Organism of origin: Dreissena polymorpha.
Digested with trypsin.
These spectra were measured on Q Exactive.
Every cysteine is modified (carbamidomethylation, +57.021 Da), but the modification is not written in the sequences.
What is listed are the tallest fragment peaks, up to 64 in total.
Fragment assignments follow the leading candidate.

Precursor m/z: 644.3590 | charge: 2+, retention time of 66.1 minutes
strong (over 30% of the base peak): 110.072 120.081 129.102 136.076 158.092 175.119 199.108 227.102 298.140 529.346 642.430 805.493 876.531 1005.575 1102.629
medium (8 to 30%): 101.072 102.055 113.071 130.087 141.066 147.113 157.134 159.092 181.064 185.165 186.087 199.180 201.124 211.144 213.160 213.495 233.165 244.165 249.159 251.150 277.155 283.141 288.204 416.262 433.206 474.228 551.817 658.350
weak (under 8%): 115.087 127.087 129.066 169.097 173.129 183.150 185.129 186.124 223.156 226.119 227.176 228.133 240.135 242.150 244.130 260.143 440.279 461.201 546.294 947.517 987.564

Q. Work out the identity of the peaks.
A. 175.119 [y1 +R], 288.204 [y2 +L], 416.262 [y3 +Q], 529.346 [y4 +I], 642.430 [y5 +L], 805.493 [y6 +Y], 876.531 [y7 +A], 1005.575 [y8 +E], 1102.629 [y9 +P], 551.817 [y9^2], 186.087 [b2 +NA], 283.141 [b3 +P], 987.564 [y8-H2O], 158.092 [a2], 169.097 [int(AP)], 199.108 [int(PE-CO)], 199.180 [int(LI-CO)], 227.102 [int(PE)], 227.176 [int(LI)], 242.150 [int(IQ)], 249.159 [int(YL-CO)], 277.155 [int(YL)], 298.140 [int(APE)], 461.201 [int(PEAY)], 101.072 [Imm-Q], 102.055 [Imm-E], 136.076 [Imm-Y]

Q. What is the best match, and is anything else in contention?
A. NAPEAYLIQLR (99%)

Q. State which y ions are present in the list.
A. y1, y2, y3, y4, y5, y6, y7, y8 and y9.

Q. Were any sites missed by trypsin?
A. Missed cleavages: none.

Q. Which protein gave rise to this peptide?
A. GBD/FH3 domain-containing protein (DPMN_062208, A0A9D4HJZ5), residues 77 to 87.

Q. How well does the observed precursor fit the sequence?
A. The error is +4.0 ppm relative to the theoretical m/z of 644.3564.